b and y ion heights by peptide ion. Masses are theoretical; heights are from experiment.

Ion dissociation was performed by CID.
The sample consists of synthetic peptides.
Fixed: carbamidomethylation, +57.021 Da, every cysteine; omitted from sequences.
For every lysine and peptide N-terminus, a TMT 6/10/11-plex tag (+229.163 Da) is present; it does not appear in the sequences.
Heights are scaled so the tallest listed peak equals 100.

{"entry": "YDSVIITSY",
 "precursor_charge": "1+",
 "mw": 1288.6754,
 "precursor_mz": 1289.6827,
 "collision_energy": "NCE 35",
 "msms": [[1108.609, 18, "b8"], [1021.577, 42, "b7"], [920.529, 98, "b6"], [807.445, 100, "b5"], [695.397, 2, "y6"], [694.361, 52, "b4"], [595.292, 20, "b3"], [508.260, 25, "b2"], [393.234, 2, "b1"]]}

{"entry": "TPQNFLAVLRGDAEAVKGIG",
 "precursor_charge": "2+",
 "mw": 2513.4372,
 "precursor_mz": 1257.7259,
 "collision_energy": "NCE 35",
 "msms": [[1959.122, 3, "y17"], [1912.049, 14, "b16"], [1845.080, 3, "y16"], [1812.981, 7, "b15"], [1741.943, 19, "b14"], [1698.011, 8, "y15"], [1612.901, 6, "b13"], [1584.927, 9, "y14"], [1541.864, 74, "b12"], [1513.890, 7, "y13"], [1426.837, 5, "b11"], [1414.822, 11, "y12"], [1369.815, 9, "b10"], [1301.737, 7, "y11"], [1220.210, 86, "b19²⁺"], [1213.714, 31, "b9"], [1163.668, 44, "b18²⁺"], [1145.636, 18, "y10"], [1135.157, 54, "b17²⁺"], [1100.630, 18, "b8"], [1092.621, 100, "y19²⁺"], [1088.615, 13, "y9"], [1044.094, 12, "y18²⁺"], [1001.562, 15, "b7"], [980.065, 7, "y17²⁺"], [973.588, 71, "y8"], [956.528, 15, "b16²⁺"], [930.525, 13, "b6"], [923.043, 5, "y16²⁺"], [906.994, 4, "b15²⁺"], [902.551, 10, "y7"], [871.475, 10, "b14²⁺"], [849.509, 7, "y15²⁺"], [817.441, 6, "b5"], [792.967, 4, "y14²⁺"], [773.508, 21, "y6"], [771.435, 10, "b12²⁺"], [757.449, 4, "y13²⁺"], [713.922, 1, "b11²⁺"], [707.914, 2, "y12²⁺"], [702.471, 11, "y5"], [685.411, 2, "b10²⁺"], [670.372, 8, "b4"], [651.372, 1, "y11²⁺"], [603.403, 21, "y4"], [573.322, 4, "y10²⁺"], [556.329, 4, "b3"]]}

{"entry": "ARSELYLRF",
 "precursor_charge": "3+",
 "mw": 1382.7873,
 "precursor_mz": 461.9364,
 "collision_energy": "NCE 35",
 "msms": [[711.419, 60, "y5"], [598.335, 80, "y4"], [531.811, 80, "b7²⁺"], [475.269, 40, "b6²⁺"], [435.271, 40, "y3"], [393.737, 40, "b5²⁺"], [337.195, 100, "b4²⁺"], [229.158, 20, "b2²⁺"]]}

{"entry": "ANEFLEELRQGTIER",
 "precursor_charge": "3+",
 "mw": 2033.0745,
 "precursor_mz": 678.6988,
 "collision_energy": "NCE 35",
 "msms": [[1175.615, 4, "b8"], [1062.531, 36, "b7"], [933.488, 24, "b6"], [930.489, 69, "b14²⁺"], [867.444, 15, "y14²⁺"], [865.967, 13, "b13²⁺"], [859.474, 8, "y7"], [810.423, 14, "y13²⁺"], [809.425, 15, "b12²⁺"], [804.445, 20, "b5"], [758.901, 11, "b11²⁺"], [745.902, 15, "y12²⁺"], [730.391, 4, "b10²⁺"], [703.373, 15, "y6"], [691.361, 15, "b4"], [672.367, 25, "y11²⁺"], [666.361, 15, "b9²⁺"], [615.826, 1, "y10²⁺"], [575.315, 11, "y5"], [551.304, 32, "y9²⁺"], [544.293, 25, "b3"], [518.293, 2, "y4"], [486.783, 100, "y8²⁺"], [430.241, 1, "y7²⁺"], [417.246, 3, "y3"], [415.250, 2, "b2"], [304.162, 1, "y2"], [301.207, 5, "b1"]]}

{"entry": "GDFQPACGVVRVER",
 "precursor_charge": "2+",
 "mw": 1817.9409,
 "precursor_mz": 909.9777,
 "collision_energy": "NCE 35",
 "msms": [[1644.837, 13, "b13"], [1532.764, 2, "y13"], [1515.794, 1, "b12"], [1417.737, 9, "y12"], [1416.726, 2, "b11"], [1260.624, 3, "b10"], [1161.556, 6, "b9"], [1142.610, 7, "y10"], [1045.557, 3, "y9"], [1005.466, 3, "b7"], [974.520, 2, "y8"], [845.435, 14, "b6"], [822.922, 22, "b13²⁺"], [814.489, 4, "y7"], [774.398, 3, "b5"], [766.886, 4, "y13²⁺"], [758.401, 9, "b12²⁺"], [757.468, 5, "y6"], [709.372, 100, "y12²⁺"], [677.346, 14, "b4"], [658.399, 5, "y5"], [635.838, 1, "y11²⁺"], [571.809, 4, "y10²⁺"], [559.331, 2, "y4"], [549.287, 4, "b3"], [403.230, 4, "y3"], [402.219, 14, "b2"], [304.162, 1, "y2"], [287.192, 1, "b1"]]}